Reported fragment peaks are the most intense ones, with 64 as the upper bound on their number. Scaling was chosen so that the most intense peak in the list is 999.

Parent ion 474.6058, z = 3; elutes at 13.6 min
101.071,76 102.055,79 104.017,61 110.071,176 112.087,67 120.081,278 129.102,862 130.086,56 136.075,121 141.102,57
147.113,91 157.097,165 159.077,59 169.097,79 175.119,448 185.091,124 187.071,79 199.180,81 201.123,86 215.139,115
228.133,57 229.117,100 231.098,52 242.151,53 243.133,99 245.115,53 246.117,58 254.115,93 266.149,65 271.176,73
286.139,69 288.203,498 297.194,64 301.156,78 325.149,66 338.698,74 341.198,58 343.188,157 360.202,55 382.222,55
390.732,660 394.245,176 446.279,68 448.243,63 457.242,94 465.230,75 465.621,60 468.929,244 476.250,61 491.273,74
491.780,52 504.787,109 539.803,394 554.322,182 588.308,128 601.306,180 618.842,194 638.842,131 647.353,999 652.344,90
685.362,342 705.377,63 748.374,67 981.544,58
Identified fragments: [(175.119, "y1 +R"), (341.198, "y5²⁺"), (390.732, "y6²⁺ +V"), (448.243, "y7²⁺ +D"), (504.787, "y8²⁺ +I"), (554.322, "y9²⁺ +V"), (618.842, "y10²⁺ +E"), (647.353, "y11²⁺ +G"), (382.222, "y6-NH3²⁺"), (638.842, "y11-NH3²⁺"), (169.097, "b2-NH3"), (468.929, "precursor-NH3³⁺"), (286.139, "GEV internal"), (102.055, "imm. E"), (110.071, "imm. H"), (112.087, "imm. R-NH3")]
Match: KGEVIDVHNRVR
Assignment confidence: 99%
Alternative assignments: none in contention
Modifications: none
Molecular formula: C60H104N22O18
Theoretical neutral mass: 1420.7899 Da
Organism: Homo sapiens
Stretches of unproven order: H8-V11

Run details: Sample from Homo sapiens. The sample: material: ejaculated spermatozoa. enzyme=trypsin. Fragmented using HCD.